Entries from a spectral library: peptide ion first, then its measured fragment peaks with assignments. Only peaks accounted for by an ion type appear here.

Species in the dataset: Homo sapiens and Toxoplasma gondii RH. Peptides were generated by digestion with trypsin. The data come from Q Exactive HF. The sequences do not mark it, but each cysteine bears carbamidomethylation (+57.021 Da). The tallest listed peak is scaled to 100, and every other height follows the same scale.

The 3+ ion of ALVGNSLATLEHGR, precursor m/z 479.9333
157.134 : 7 a2+
175.119 : 9 y1+
185.129 : 5 b2+
241.094 : 3 GNS-H2O internal
259.105 : 3 GNS internal
369.202 : 7 y3+
712.374 : 46 y6+
765.403 : 11 y7-H2O+
783.413 : 100 y7+
896.499 : 25 y8+
983.532 : 17 y9+
Conf.: secure

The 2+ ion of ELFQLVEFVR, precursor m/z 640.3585
120.081 : 17 Imm-F
175.119 : 9 y1+
215.139 : 16 a2+
225.123 : 3 b2-H2O+
243.133 : 7 b2+
276.136 : 10 FQ internal
372.191 : 4 b3-H2O+
376.189 : 4 VEF internal
389.220 : 5 LFQ internal
404.232 : 3 y3-NH3+
421.255 : 10 y3+
532.286 : 6 y4-H2O+
550.301 : 23 y4+
649.369 : 67 y5+
762.452 : 100 y6+
873.483 : 39 y7-NH3+
890.514 : 60 y7+
1037.584 : 58 y8+
Conf.: secure

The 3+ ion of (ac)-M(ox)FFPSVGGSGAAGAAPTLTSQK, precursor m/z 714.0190
120.081 : 11 Imm-F
129.103 : 7 y1-H2O+
147.113 : 5 y1+
190.054 : 19 b1+
337.121 : 17 b2+
387.721 : 4 y7++
463.250 : 10 y4+
484.190 : 8 b3+
660.356 : 6 y6-NH3+
677.386 : 9 y6+
774.438 : 100 y7+
845.463 : 47 y8+
916.501 : 13 y9+
973.526 : 84 y10+
1044.567 : 36 y11+
Conf.: secure